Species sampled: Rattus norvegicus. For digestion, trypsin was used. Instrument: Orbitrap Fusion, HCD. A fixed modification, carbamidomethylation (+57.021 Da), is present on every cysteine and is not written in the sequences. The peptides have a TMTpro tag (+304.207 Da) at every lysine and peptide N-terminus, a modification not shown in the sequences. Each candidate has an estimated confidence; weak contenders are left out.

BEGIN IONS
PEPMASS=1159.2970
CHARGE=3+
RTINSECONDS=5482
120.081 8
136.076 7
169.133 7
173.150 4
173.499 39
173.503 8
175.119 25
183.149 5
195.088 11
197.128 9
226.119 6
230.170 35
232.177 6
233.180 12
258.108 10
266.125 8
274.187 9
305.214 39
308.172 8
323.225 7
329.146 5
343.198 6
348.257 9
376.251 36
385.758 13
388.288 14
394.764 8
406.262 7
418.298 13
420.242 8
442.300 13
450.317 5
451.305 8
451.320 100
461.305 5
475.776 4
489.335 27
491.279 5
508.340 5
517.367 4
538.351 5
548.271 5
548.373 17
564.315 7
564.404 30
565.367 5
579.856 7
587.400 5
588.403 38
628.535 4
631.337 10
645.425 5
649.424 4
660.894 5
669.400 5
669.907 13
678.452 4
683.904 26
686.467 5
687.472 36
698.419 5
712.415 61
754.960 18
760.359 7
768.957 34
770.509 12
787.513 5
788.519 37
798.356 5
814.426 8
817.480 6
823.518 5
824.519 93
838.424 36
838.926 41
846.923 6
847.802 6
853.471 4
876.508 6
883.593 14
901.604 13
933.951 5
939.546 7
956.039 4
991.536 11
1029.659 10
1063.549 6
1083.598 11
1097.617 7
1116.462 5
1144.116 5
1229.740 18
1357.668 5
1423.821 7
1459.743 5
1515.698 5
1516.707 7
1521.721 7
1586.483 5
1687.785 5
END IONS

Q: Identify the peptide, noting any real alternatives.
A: ALVVTIQEAHGLPVMDGQTQGSDPYIK, confident

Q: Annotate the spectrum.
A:
451.320 → y1
824.519 → y4
712.415 → b11++
305.214 → whole tag
588.403 → b3
788.519 → b5
376.251 → b1
687.472 → b4
768.957 → b12++
564.404 → y2
489.335 → b2
683.904 → b10++
1229.740 → b9
883.593 → b6-H2O
901.604 → b6
770.509 → b5-H2O
195.088 → int(HG)
1083.598 → y7
258.108 → int(QE)
1029.659 → b7
348.257 → a1
197.128 → int(PV)
266.125 → int(AHG)
308.172 → int(HGL)
939.546 → y5
1423.821 → b11
169.133 → int(PV-CO)
136.076 → Y immonium
343.198 → int(TIQ)
817.480 → b13++
329.146 → int(QEA)